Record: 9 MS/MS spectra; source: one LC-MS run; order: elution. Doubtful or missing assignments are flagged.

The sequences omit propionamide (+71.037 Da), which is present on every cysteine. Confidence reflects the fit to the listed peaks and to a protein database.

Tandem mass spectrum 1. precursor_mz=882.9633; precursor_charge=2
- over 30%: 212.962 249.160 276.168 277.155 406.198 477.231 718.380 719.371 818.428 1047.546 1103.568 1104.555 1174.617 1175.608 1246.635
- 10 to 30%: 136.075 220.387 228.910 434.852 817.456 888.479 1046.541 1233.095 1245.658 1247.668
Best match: IYELAAGGTAVGTGLN[+0.9840]TR
Certainty: 0.95
Elemental formula: C76H125N21O27
Calculated monoisotopic mass: 1763.9054 Da
Matched intensity: 71%
From protein: Fumarate hydratase, mitochondrial (FH, Q148D3)
Neutral mass: 1763.912 Da
Fragment ions: {"y(2)": 276.17, "y(7)": 719.37, "y(8)": 818.43, "y(11)": 1047.55, "y(12)": 1104.56, "y(13)": 1175.61, "y(14)": 1246.64, "b(2)": 277.16, "b(3)": 406.20, "b(7)": 718.38, "b(11)": 1046.54, "b(12)": 1103.57, "a(2)": 249.16, "Imm-Y": 136.08}

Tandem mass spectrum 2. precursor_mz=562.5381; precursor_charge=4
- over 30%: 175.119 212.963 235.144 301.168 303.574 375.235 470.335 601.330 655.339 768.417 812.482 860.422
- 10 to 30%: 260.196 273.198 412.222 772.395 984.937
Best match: DLKPSNILYVDESGNPESIR at M+1
Certainty: 0.90
Elemental formula: C97H156N26O35
Calculated monoisotopic mass: 2245.1226 Da
Matched intensity: 53%
Neutral mass: 2246.123 Da (M+1 peak)
Fragment ions: {"y(1)": 175.12, "y(3)": 375.24, "y(5)": 601.33, "y(5)(2+)": 301.17, "y(7)": 772.40, "b(6)": 655.34, "b(7)": 768.42, "internal PSNI": 412.22}

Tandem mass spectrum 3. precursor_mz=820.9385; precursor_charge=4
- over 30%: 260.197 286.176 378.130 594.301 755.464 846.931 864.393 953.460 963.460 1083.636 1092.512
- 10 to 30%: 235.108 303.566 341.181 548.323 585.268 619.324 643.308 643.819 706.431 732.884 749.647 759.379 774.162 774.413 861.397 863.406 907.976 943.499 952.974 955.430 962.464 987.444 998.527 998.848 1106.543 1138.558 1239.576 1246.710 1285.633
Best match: SVVLM[+15.9949]SHLGRPDGVPMPDKYSLQPVAVELK at M+2
Certainty: 0.85
Elemental formula: C146H240N38O43S2
Calculated monoisotopic mass: 3277.7203 Da
Matched intensity: 35%
Neutral mass: 3279.725 Da (M+2 peak)
Fragment ions: {"y(2)": 260.20, "y(7)": 755.46, "y(10)": 1083.64, "y(11)": 1246.71, "y(16)(2+)": 907.98, "y(27)(3+)": 998.53, "b(3)": 286.18, "b(14)(2+)": 732.88, "b(16)(2+)": 846.93, "b(18)(2+)": 952.97, "internal PDK": 341.18}

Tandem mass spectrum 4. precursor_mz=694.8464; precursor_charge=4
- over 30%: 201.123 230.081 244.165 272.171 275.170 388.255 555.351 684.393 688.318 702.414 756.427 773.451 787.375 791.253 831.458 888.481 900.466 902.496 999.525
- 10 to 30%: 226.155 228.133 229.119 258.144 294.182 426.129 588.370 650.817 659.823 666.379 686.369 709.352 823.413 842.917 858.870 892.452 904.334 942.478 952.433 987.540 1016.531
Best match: YM[+15.9949]DSYDIVLVKDESLDVANSILQK at M+2
Certainty: 0.90
Elemental formula: C122H196N28O43S
Calculated monoisotopic mass: 2773.3732 Da
Matched intensity: 35%
Neutral mass: 2775.356 Da (M+2 peak)
Fragment ions: {"y(2)": 275.17, "y(3)": 388.26, "y(5)": 588.37, "y(6)": 702.41, "y(7)": 773.45, "y(9)": 987.54, "b(3)": 426.13, "b(6)": 791.25, "b(7)": 904.33, "y(2)-NH3": 258.14, "y(6)-H2O": 684.39, "y(7)-NH3": 756.43}

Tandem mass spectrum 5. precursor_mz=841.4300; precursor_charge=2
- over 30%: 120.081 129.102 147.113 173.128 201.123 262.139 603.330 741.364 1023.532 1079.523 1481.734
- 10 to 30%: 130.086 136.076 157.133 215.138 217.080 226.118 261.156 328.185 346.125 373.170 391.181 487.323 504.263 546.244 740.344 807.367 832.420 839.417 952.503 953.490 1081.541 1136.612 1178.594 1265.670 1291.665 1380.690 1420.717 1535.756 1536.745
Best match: SLTDELALVDVLEDK + a sodium ion in place of a proton (+21.982 Da) (site open)
Certainty: 0.90
Neutral mass: 1680.845 Da
Fragment ions: {"y(1)": 147.11, "y(2)": 262.14, "y(3)": 391.18, "y(4)": 504.26, "y(5)": 603.33, "y(6)": 740.34, "y(7)": 839.42, "y(8)": 952.50, "y(9)": 1023.53, "y(10)": 1136.61, "y(11)": 1265.67, "y(12)": 1380.69, "y(13)": 1481.73, "y(13)(2+)": 741.36, "b(2)": 201.12, "b(5)": 546.24, "b(10)": 1079.52, "b(11)": 1178.59, "b(12)": 1291.67, "b(13)": 1420.72, "b(14)": 1535.76, "y(1)-H2O": 129.10, "y(1)-NH3": 130.09, "y(3)-H2O": 373.17, "a(2)": 173.13, "p-H2O(2+)": 832.42, "internal LT": 215.14, "internal TD": 217.08, "internal TDE": 346.13}

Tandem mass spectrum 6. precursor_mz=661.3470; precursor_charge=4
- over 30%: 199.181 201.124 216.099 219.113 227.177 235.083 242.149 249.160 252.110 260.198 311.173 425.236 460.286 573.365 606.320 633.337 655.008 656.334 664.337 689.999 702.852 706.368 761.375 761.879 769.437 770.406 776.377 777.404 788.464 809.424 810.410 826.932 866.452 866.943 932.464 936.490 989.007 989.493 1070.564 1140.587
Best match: NHEGLLLMDTTFRDAHQSLLATR at M+3
Certainty: 0.65
Runners-up: NHEGLLLMDTTFRDAHQ[+0.9840]SLLATR at M+2 - 0.20
Deamidation and a 13C precursor both add about 1 Da.
From protein: Pyruvate carboxylase, mitochondrial (PC, Q29RK2)
Neutral mass: 2641.359 Da (M+3 peak)
Fragment ions, taking the likeliest candidate: {"y(4)": 460.29, "y(5)": 573.37, "y(7)": 788.46, "y(15)(2+)": 866.45, "b(2)": 252.11, "b(6)": 664.34, "b(2)-NH3": 235.08, "p-NH3(4+)": 656.33}

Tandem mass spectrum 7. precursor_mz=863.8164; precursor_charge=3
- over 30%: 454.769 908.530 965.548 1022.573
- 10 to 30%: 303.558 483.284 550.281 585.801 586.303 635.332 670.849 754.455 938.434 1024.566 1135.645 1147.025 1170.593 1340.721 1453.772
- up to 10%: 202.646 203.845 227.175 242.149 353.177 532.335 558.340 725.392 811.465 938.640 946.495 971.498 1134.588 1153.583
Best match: GMGSGLLQNLGAAVAILGGPGPVQGVVR at M+1
Certainty: 0.90
Elemental formula: C113H194N34O33S
Calculated monoisotopic mass: 2587.4268 Da
Matched intensity: 67%
From protein: Copper chaperone for superoxide dismutase (CCS, E1BE86)
Neutral mass: 2588.427 Da (M+1 peak)
Fragment ions: {"y(5)": 558.34, "y(7)": 754.46, "y(8)": 811.47, "y(9)": 908.53, "y(9)(2+)": 454.77, "y(10)": 965.55, "y(10)(2+)": 483.28, "y(11)": 1022.57, "y(12)": 1135.65, "b(10)": 971.50, "b(13)": 1170.59, "b(15)": 1340.72, "b(16)": 1453.77, "b(13)-NH3": 1153.58, "internal LL": 227.18, "internal LQ": 242.15}

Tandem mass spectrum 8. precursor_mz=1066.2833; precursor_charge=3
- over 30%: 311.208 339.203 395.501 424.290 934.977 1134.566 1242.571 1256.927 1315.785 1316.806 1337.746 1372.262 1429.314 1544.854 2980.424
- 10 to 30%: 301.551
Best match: LGPALATGNVVVMKVAEQTPLTALYVANLIK at M+2
Certainty: 0.60
Neutral mass: 3195.828 Da (M+2 peak)
Fragment ions: {"y(12)": 1315.79, "y(26)(2+)": 1372.26, "b(4)": 339.20, "a(4)": 311.21}

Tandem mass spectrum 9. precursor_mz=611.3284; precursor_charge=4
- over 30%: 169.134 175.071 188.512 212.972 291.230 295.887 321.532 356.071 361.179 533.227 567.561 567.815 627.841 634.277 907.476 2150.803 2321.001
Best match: SSPVEALKDLVDKLQALTGDEGR at M+1
Certainty: 0.60
Neutral mass: 2441.284 Da (M+1 peak)
Fragment ions: {"y(3)": 361.18, "y(5)": 533.23, "y(6)": 634.28, "y(21)(4+)": 567.56, "b(2)": 175.07, "b(12)(2+)": 627.84, "y(21)(4+)+i": 567.82}

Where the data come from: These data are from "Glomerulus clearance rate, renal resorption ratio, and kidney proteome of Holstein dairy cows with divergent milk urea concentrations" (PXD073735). The sample material stems from Bos taurus. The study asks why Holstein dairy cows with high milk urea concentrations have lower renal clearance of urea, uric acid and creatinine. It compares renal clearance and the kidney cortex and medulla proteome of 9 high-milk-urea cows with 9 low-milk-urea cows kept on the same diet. Sample details: strain: German Holstein; material: kidney cortex and medulla; medium: total mixed ration, 15% crude protein. Proteins were digested with trypsin. Instrument = Q Exactive HF.